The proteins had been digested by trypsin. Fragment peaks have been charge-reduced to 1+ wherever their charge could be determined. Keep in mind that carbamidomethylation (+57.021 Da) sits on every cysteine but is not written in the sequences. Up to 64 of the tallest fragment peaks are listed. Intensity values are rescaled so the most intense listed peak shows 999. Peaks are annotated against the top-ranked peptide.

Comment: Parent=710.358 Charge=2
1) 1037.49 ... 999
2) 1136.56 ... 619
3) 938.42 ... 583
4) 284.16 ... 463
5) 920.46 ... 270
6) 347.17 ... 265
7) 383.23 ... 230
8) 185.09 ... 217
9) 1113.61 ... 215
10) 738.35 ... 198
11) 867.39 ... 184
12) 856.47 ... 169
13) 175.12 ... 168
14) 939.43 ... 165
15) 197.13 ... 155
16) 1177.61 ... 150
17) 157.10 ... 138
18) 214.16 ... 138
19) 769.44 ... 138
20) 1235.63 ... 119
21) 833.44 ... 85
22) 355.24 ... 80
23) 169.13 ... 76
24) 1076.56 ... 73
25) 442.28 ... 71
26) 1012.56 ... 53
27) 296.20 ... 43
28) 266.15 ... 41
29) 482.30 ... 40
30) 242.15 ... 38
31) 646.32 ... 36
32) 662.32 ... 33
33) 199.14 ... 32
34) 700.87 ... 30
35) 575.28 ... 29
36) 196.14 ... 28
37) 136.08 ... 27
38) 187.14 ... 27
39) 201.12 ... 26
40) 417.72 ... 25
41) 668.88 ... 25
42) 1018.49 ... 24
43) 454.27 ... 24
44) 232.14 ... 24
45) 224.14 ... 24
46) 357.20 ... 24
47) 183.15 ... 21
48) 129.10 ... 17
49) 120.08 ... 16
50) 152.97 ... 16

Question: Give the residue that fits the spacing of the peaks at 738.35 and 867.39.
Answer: A difference of 129.04 is observed; it matches glutamate (E), residue mass 129.04.

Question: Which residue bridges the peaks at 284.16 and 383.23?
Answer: That is a gap of 99.07, so it matches valine (V) (residue mass 99.07).

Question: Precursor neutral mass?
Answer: 1418.701 Da, i.e. (m/z − 1.00728) × 2.

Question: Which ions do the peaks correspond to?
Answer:
y9 1037.49
y10 1136.56
y8 938.42
b3 284.16
y3 347.17
b4 383.23
b2 185.09
y6 738.35
y7 867.39
y1 175.12
int PV 197.13
a2 157.10
y11 1235.63
a4 355.24
int PV-CO 169.13
int PVV 296.20
b3-H2O 266.15
b5 482.30
int VV 199.14
y5 575.28
Imm-Y 136.08

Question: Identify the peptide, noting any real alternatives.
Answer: SPVVVAEYLN(deam)GDR
Certainty: very strong

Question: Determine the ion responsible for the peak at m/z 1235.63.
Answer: Ion y11 is the peak at m/z 1235.63: the last 11 residues (VVVAEYLNGDR), charge 1+.